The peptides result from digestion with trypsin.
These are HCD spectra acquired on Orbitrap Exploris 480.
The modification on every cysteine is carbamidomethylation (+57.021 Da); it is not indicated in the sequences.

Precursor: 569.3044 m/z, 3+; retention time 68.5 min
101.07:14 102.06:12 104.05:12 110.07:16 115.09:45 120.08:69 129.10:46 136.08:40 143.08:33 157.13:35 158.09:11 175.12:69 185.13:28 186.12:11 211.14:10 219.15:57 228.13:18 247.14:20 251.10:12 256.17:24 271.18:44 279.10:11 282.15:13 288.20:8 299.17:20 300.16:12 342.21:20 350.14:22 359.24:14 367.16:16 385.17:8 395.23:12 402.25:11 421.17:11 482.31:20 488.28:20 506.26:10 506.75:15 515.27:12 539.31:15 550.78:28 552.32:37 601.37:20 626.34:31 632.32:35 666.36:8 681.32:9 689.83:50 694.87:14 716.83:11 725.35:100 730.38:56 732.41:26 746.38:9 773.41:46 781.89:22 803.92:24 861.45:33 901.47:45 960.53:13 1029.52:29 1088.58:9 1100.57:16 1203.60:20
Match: VFAGKDQVEMLEIAR
Confidence: firm, 99%
Modified residues: none
Chemical formula: C75H124N20O23S
Precursor mass error: +2.6 ppm
Matched intensity: 34%
Bond coverage: 13 of 14
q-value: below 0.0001
Order taken from the database: I13-A14
Labelled peaks: {"175.12": "y1", "120.08": "imm F", "219.15": "a2", "730.38": "y13++", "861.45": "y7", "732.41": "y6", "803.92": "y14++", "247.14": "b2", "342.21": "y3-NH3", "488.28": "y4", "601.37": "y5", "1203.60": "y10", "101.07": "imm Q", "694.87": "y12++", "359.24": "y3", "102.06": "imm E", "104.05": "imm M", "158.09": "y1-NH3", "746.38": "b7", "1088.58": "y9", "666.36": "y11++"}